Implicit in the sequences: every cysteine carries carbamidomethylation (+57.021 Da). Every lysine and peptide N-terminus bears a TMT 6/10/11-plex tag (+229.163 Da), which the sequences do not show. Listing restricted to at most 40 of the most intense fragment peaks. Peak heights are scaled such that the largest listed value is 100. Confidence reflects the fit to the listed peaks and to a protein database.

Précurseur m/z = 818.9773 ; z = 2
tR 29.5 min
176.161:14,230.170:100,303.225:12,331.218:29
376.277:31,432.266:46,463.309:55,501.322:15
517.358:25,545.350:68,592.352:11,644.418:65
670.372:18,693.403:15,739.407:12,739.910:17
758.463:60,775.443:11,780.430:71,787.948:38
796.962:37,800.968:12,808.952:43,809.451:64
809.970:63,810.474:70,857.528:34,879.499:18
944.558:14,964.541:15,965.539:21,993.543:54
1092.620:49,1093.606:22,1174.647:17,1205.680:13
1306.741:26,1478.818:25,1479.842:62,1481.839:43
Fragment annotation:
y1 +K: 376.277
y2 +S: 463.309
y3 +E: 592.352
y4 +T: 693.403
y5 +S: 780.430
y6 +V: 879.499
y7 +N: 993.543
y8 +V: 1092.620
y10 +TI: 1306.741
b1 +T: 331.218
b2 +T: 432.266
b3 +I: 545.350
b4 +V: 644.418
b5 +N: 758.463
b6 +V: 857.528
b7 +S: 944.558
b9 +TE: 1174.647
a1: 303.225
a3: 517.358
prec-H2O++: 809.970
prec-NH3++: 810.474
tag ion: 230.170
Match: TTIVNVSTESK 99%
Modifications: only the fixed ones | Calculated monoisotopic mass: 1635.9449 Da | Mass error: -3.0 ppm | Bonds covered: 10 of 10 | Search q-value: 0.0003 | From protein: Osmosensitive cation channel TMEM63C (Tmem63c, Q8CBX0) | Taxon: Mus musculus | Observed mass: 1635.940 Da | Order not shown by the fragments: none

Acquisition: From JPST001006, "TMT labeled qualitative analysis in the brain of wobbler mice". Source organism: Mus musculus. The study compares brain proteomes of wobbler mice, a model of amyotrophic lateral sclerosis (ALS), with wild-type littermates. Samples were TMT-labelled, pooled and fractionated at high pH; each run is one fraction of the pooled mixture. Sample details: material: brain; tmt mix: wobbler and wild type; fraction: 12. The enzyme used for digestion was trypsin. Acquired on Q Exactive.